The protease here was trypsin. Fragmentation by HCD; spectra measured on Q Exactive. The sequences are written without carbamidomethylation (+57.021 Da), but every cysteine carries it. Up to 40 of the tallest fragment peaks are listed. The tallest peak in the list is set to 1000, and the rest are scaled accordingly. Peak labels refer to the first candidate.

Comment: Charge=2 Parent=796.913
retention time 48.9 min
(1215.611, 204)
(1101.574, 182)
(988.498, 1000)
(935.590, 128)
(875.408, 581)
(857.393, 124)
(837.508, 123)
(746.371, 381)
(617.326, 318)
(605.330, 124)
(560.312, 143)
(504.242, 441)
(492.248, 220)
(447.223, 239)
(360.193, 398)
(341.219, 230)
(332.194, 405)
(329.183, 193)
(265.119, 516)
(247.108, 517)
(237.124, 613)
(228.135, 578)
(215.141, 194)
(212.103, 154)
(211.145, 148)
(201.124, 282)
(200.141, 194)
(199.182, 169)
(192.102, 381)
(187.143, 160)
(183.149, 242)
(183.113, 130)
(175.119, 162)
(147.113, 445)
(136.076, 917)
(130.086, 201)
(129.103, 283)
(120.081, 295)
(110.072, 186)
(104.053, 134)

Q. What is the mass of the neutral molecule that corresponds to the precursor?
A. 1591.811 Da, calculated as (m/z − 1.00728) × 2.

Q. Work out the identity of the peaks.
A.
- 147.11: y1
- 332.19: y3
- 447.22: y4
- 504.24: y5
- 617.33: y6
- 746.37: y7
- 875.41: y8
- 988.50: y9
- 1101.57: y10
- 1215.61: y11
- 265.12: b2
- 492.25: b4
- 605.33: b5
- 129.10: y1-H2O
- 130.09: y1-NH3
- 857.39: y8-H2O
- 247.11: b2-H2O
- 360.19: b3-H2O
- 237.12: a2
- 187.14: TL-CO internal
- 200.14: LN-CO internal
- 215.14: TL internal
- 228.14: LN internal
- 329.18: TLN internal
- 341.22: LNI internal
- 136.08: Imm-Y

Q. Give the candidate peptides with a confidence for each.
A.
- YTLNILEELGDGQK, 99%

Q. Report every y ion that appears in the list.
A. y1, y3, y4, y5, y6, y7, y8, y9, y10 and y11.

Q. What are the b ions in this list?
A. b2, b4 and b5.

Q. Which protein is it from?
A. Plastin-2 (LOC106582249, A0A1S3NZ03), residues 502 to 515 (shared; other genes: 1).